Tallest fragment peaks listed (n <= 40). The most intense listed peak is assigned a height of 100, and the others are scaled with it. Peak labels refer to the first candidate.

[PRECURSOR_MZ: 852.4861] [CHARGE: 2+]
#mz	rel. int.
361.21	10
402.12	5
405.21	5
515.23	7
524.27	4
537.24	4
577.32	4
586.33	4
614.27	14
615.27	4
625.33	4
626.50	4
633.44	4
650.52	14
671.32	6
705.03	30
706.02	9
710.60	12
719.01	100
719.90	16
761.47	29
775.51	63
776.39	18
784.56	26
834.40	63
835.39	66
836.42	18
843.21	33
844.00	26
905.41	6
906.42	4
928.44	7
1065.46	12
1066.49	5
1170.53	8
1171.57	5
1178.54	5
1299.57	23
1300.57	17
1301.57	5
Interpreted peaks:
* 405.21 = y3
* 633.44 = y5
* 928.44 = y7
* 1065.46 = y8
* 1178.54 = y9
* 776.39 = b7
* 905.41 = b8
* 1170.53 = b10
* 1299.57 = b11
* 650.52 = b11^2
* 719.01 = b12^2
* 775.51 = b13^2
* 524.27 = y8-H2O^2
* 843.21 = p-H2O^2
* 906.42 = b8+i
* 1066.49 = y8+i
* 1171.57 = b10+i
* 1300.57 = b11+i
Peptide call: ALVNQLHER[+10.0083]VEHIK[+8.0142] (very strong)
Monoisotopic mass: 1702.9598 Da | Share of listed intensity explained: 47% | Cleavages seen: 9 of 13 | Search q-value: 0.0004 | Protein's organism: Homo sapiens | Observed mass: 1702.958 Da | Stretches of unproven order: A1-Q5

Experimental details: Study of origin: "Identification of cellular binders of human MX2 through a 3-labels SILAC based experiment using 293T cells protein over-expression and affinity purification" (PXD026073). The analysed material came from Homo sapiens. SILAC-labelled 293T cells transfected with tagged constructs; streptavidin affinity purification; pooled samples on SDS-PAGE, in-gel trypsin digestion; nanoLC C18 reversed phase, Orbitrap Velos Pro, data-dependent Top20 CID. Conditions of this sample: strain: 293T; material: cell lysate; extract: streptavidin affinity purification. Enzyme: trypsin. Spectrometer: LTQ Orbitrap Velos. Expect fragment mass errors of up to 0.5 m/z.